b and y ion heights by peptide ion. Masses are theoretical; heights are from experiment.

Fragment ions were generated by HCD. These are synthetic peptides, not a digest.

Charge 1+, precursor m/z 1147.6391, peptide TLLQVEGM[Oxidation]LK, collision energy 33
215.139 ... 100 <b2>;
260.197 ... 21 <y2>;
328.223 ... 46 <b3>;
456.282 ... 80 <b4>;
464.254 ... 73 <y4>;
555.350 ... 45 <b5>;
593.296 ... 65 <y5>;
684.393 ... 30 <b6>;
692.365 ... 46 <y6>

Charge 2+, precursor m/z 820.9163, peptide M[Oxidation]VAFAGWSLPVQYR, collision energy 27
175.119 ... 7 <y1>;
247.111 ... 61 <b2>;
318.148 ... 100 <b3>;
338.182 ... 10 <y2>;
465.217 ... 28 <b4>;
466.241 ... 12 <y3>;
536.254 ... 21 <b5>;
588.812 ... 1 <y10 2+>;
593.275 ... 9 <b6>;
662.362 ... 99 <y5>;
697.864 ... 1 <y12 2+>;
775.446 ... 26 <y6>;
779.354 ... 12 <b7>;
862.478 ... 69 <y7>;
866.387 ... 5 <b8>;
979.471 ... 4 <b9>;
1048.557 ... 28 <y8>;
1076.523 ... 1 <b10>;
1105.579 ... 89 <y9>;
1175.592 ... 1 <b11>;
1176.616 ... 60 <y10>;
1303.650 ... 1 <b12>;
1323.684 ... 43 <y11>;
1394.722 ... 31 <y12>;
1493.790 ... 2 <y13>

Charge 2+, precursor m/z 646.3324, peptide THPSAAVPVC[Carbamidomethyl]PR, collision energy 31
239.114 ... 53 <b2>;
272.172 ... 1 <y2>;
336.167 ... 1 <b3>;
423.199 ... 1 <b4>;
527.279 ... 4 <y10 2+>;
565.273 ... 1 <b6>;
595.809 ... 1 <y11 2+>;
628.324 ... 21 <y5>;
664.341 ... 1 <b7>;
727.392 ... 4 <y6>;
798.429 ... 6 <y7>;
869.466 ... 5 <y8>;
956.498 ... 8 <y9>;
1053.551 ... 100 <y10>

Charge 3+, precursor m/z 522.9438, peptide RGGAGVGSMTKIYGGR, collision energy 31
175.119 ... 5 <y1>;
200.109 ... 1 <b5 2+>;
232.140 ... 2 <y2>;
249.643 ... 2 <b6 2+>;
271.151 ... 1 <b3>;
278.154 ... 3 <b7 2+>;
283.158 ... 2 <y5 2+>;
289.162 ... 20 <y3>;
321.670 ... 7 <b8 2+>;
342.188 ... 1 <b4>;
347.206 ... 18 <y6 2+>;
387.190 ... 1 <b9 2+>;
397.730 ... 16 <y7 2+>;
399.210 ... 12 <b5>;
437.714 ... 9 <b10 2+>;
452.225 ... 86 <y4>;
463.250 ... 7 <y8 2+>;
498.278 ... 14 <b6>;
501.761 ... 2 <b11 2+>;
506.766 ... 6 <y9 2+>;
535.277 ... 9 <y10 2+>;
555.300 ... 21 <b7>;
558.303 ... 29 <b12 2+>;
565.309 ... 100 <y5>;
584.811 ... 1 <y11 2+>;
613.322 ... 1 <y12 2+>;
639.835 ... 3 <b13 2+>;
642.332 ... 38 <b8>;
668.346 ... 1 <b14 2+>;
693.404 ... 32 <y6>;
696.856 ... 1 <b15 2+>;
705.862 ... 5 <y15 2+>;
773.372 ... 32 <b9>;
794.452 ... 25 <y7>;
874.420 ... 31 <b10>;
925.492 ... 4 <y8>;
1002.515 ... 7 <b11>;
1012.524 ... 1 <y9>;
1069.546 ... 3 <y10>

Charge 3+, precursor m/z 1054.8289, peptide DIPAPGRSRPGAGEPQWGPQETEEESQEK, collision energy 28
147.113 ... 45 <y1>;
229.118 ... 16 <b2>;
276.155 ... 46 <y2>;
326.171 ... 10 <b3>;
404.214 ... 16 <y3>;
475.762 ... 8 <b9 2+>;
491.246 ... 75 <y4>;
616.828 ... 7 <b13 2+>;
620.289 ... 32 <y5>;
681.350 ... 100 <b14 2+>;
749.331 ... 24 <y6>;
793.905 ... 38 <b16 2+>;
794.416 ... 42 <b8>;
878.374 ... 12 <y7>;
886.945 ... 40 <b17 2+>;
901.397 ... 8 <y15 2+>;
915.456 ... 44 <b18 2+>;
1092.533 ... 21 <b21 2+>;
1108.464 ... 10 <y9>;
1207.578 ... 23 <b23 2+>;
1272.099 ... 12 <b24 2+>;
1333.575 ... 14 <y11>;
1336.620 ... 23 <b25 2+>;
1380.136 ... 19 <b26 2+>;
1390.597 ... 21 <y12>;
1444.166 ... 13 <b27 2+>;
1467.684 ... 10 <y27 2+>;
1508.687 ... 13 <b28 2+>;
1576.676 ... 6 <y13>;
1801.787 ... 15 <y15>

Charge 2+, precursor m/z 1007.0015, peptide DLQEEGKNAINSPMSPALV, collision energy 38
229.118 ... 46 <b2>;
231.170 ... 85 <y2>;
302.207 ... 12 <y3>;
357.177 ... 58 <b3>;
399.260 ... 100 <y4>;
486.219 ... 42 <b4>;
486.292 ... 19 <y5>;
493.233 ... 14 <b9 2+>;
615.262 ... 20 <b5>;
650.312 ... 12 <b12 2+>;
672.284 ... 10 <b6>;
714.385 ... 21 <y7>;
800.378 ... 7 <b7>;
914.421 ... 27 <b8>;
985.458 ... 37 <b9>;
1098.543 ... 15 <b10>;
1299.618 ... 8 <b12>

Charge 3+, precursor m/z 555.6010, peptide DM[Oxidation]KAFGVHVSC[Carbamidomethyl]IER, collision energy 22
175.119 ... 16 <y1>;
263.070 ... 20 <b2>;
450.721 ... 33 <y7 2+>;
451.713 ... 61 <b8 2+>;
501.247 ... 52 <b9 2+>;
544.763 ... 16 <b10 2+>;
602.301 ... 43 <y10 2+>;
637.819 ... 70 <y11 2+>;
664.308 ... 75 <y5>;
701.867 ... 100 <y12 2+>;
745.842 ... 6 <b13 2+>;
763.377 ... 50 <y6>;
765.360 ... 14 <b7>

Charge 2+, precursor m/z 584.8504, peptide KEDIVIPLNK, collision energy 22
147.113 ... 13 <y1>;
258.145 ... 9 <b2>;
261.156 ... 22 <y2>;
373.172 ... 20 <b3>;
374.240 ... 3 <y3>;
398.234 ... 2 <b7 2+>;
471.293 ... 100 <y4>;
486.256 ... 16 <b4>;
511.798 ... 1 <b9 2+>;
584.377 ... 24 <y5>;
683.445 ... 24 <y6>;
698.408 ... 64 <b6>;
795.461 ... 2 <b7>;
796.529 ... 13 <y7>;
908.545 ... 13 <b8>;
911.556 ... 25 <y8>;
1022.588 ... 9 <b9>;
1040.599 ... 36 <y9>

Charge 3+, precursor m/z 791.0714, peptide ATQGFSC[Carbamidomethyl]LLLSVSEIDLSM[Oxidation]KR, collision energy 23
173.092 ... 12 <b2>;
175.119 ... 2 <y1>;
301.151 ... 5 <b3>;
325.686 ... 2 <y5 2+>;
358.172 ... 11 <b4>;
439.742 ... 1 <y7 2+>;
450.249 ... 1 <y3>;
504.263 ... 1 <y8 2+>;
505.241 ... 9 <b5>;
537.281 ... 2 <y4>;
547.779 ... 3 <y9 2+>;
592.273 ... 1 <b6>;
597.313 ... 2 <y10 2+>;
640.829 ... 7 <y11 2+>;
650.365 ... 3 <y5>;
697.371 ... 13 <y12 2+>;
752.303 ... 1 <b7>;
753.913 ... 16 <y13 2+>;
765.392 ... 5 <y6>;
810.455 ... 13 <y14 2+>;
878.476 ... 2 <y7>;
890.471 ... 20 <y15 2+>;
933.987 ... 67 <y16 2+>;
978.471 ... 1 <b9>;
1007.519 ... 31 <y8>;
1007.521 ... 31 <y17 2+>;
1036.032 ... 100 <y18 2+>;
1091.555 ... 11 <b10>;
1094.551 ... 6 <y9>;
1100.061 ... 26 <y19 2+>;
1193.620 ... 2 <y10>;
1280.651 ... 4 <y11>;
1393.736 ... 1 <y12>

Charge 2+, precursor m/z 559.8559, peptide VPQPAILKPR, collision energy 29
175.119 ... 1 <y1>;
197.128 ... 11 <b2>;
272.172 ... 5 <y2>;
325.187 ... 12 <b3>;
349.240 ... 1 <y6 2+>;
397.766 ... 24 <y7 2+>;
400.267 ... 6 <y3>;
461.795 ... 4 <y8 2+>;
510.322 ... 45 <y9 2+>;
513.351 ... 7 <y4>;
626.435 ... 3 <y5>;
697.472 ... 5 <y6>;
794.525 ... 100 <y7>;
922.583 ... 20 <y8>;
1019.636 ... 2 <y9>

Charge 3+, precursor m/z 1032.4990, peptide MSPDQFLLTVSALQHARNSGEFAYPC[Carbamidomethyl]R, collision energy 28
175.119 ... 6 <y1>;
219.080 ... 2 <b2>;
432.202 ... 2 <y3>;
706.286 ... 3 <b6>;
714.328 ... 3 <y12 2+>;
782.857 ... 2 <y13 2+>;
819.371 ... 5 <b7>;
846.887 ... 5 <y14 2+>;
870.443 ... 2 <b16 2+>;
903.429 ... 5 <y15 2+>;
932.455 ... 2 <b8>;
938.947 ... 5 <y16 2+>;
982.463 ... 20 <y17 2+>;
1031.997 ... 100 <y18 2+>;
1082.521 ... 39 <y19 2+>;
1132.571 ... 4 <b10>;
1139.063 ... 32 <y20 2+>;
1195.605 ... 23 <y21 2+>;
1269.140 ... 15 <y22 2+>;
1333.169 ... 5 <y23 2+>;
1390.682 ... 4 <y24 2+>;
1427.648 ... 2 <y12>;
1439.209 ... 7 <y25 2+>;
1482.725 ... 3 <y26 2+>

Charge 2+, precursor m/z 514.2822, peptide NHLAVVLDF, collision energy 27
166.086 ... 67 <y1>;
252.109 ... 12 <b2>;
281.113 ... 70 <y2>;
317.687 ... 3 <b6 2+>;
365.193 ... 19 <b3>;
374.229 ... 3 <b7 2+>;
394.197 ... 6 <y3>;
431.743 ... 1 <b8 2+>;
436.230 ... 27 <b4>;
493.266 ... 2 <y4>;
535.299 ... 69 <b5>;
634.367 ... 100 <b6>;
747.451 ... 30 <b7>;
862.478 ... 34 <b8>